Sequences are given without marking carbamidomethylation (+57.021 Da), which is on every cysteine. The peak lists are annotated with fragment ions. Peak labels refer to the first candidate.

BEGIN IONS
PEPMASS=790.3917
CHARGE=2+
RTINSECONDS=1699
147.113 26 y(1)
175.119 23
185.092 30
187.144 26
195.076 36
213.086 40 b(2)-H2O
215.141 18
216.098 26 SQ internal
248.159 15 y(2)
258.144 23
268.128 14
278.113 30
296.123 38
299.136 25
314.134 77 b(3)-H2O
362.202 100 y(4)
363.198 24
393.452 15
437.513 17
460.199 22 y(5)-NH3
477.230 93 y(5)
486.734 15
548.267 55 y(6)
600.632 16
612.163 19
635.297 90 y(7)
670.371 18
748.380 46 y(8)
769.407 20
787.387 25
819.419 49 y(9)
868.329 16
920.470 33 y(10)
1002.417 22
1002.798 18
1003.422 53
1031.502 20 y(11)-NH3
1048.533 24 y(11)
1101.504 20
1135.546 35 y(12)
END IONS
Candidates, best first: {"ETTLSQTALSAN(+0.98)GGTK": "high"}
Mods: deamidation on N12 | Protein match: Lysine acetyltransferase (MMYC01_205869, A0A175W4Q2) | Protein's organism: Madurella mycetomatis

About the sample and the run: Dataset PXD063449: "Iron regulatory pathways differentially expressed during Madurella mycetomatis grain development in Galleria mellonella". organism=Madurella mycetomatis. Recorded for this sample: strain: MM55; material: mycelia; treatment: iron limitation; time: 7 days; medium: iron-deplete yeast nitrogen base with glucose and glutamine, pH 6.5; extract: SDS lysate, FASP tryptic digest. The proteins were cleaved with trypsin. Mass spectrometer Q Exactive, fragmentation HCD.